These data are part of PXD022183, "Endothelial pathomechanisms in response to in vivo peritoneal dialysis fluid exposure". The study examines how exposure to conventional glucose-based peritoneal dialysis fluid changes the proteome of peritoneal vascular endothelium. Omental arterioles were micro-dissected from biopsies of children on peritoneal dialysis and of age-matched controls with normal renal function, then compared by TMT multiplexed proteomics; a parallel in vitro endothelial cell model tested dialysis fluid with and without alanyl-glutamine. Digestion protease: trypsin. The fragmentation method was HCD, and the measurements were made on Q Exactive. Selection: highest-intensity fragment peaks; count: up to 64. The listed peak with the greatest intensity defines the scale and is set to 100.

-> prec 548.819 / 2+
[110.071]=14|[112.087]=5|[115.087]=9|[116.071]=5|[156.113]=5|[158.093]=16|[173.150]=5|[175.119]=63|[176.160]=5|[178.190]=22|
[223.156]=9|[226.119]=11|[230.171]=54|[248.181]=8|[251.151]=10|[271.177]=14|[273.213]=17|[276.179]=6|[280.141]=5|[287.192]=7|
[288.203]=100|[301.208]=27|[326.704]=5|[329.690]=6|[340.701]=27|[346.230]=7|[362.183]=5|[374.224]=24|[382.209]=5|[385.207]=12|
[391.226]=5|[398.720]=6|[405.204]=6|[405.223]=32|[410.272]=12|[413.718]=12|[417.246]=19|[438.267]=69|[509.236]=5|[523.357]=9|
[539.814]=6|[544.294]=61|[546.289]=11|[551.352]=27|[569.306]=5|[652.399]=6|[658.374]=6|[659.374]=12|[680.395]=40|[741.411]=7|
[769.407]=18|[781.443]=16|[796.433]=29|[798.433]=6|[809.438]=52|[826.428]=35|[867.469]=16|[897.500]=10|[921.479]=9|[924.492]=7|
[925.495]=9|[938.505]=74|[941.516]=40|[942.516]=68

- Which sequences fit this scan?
  (+229.16)-AHIEELR
Est. probability: 98%

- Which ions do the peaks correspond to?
  y1 (175.119); y2 (288.203); y3 (417.246); y4 (546.289); y5 (659.374); y6 (796.433); y6²⁺ (398.720); b1 (301.208); b2 (438.267); b3 (551.352); b4 (680.395); b4²⁺ (340.701); b5 (809.438); b5²⁺ (405.223); y1-NH3 (158.093); y2-NH3 (271.177); a1 (273.213); a2 (410.272); a3 (523.357); a4 (652.399); a5 (781.443); precursor-H2O²⁺ (539.814); HI-CO internal (223.156); HI internal (251.151); HIEE internal (509.236); imm(H) (110.071); imm(R-NH3) (112.087); cleaved tag (230.171)

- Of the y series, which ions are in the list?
  y1, y2, y3, y4, y5 and y6.

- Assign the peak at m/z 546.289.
  The ion at m/z 546.289 is y4, corresponding to the last 4 residues (EELR), charge 1+.

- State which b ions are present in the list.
  b1, b2, b3, b4 and b5.

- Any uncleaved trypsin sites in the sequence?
  No.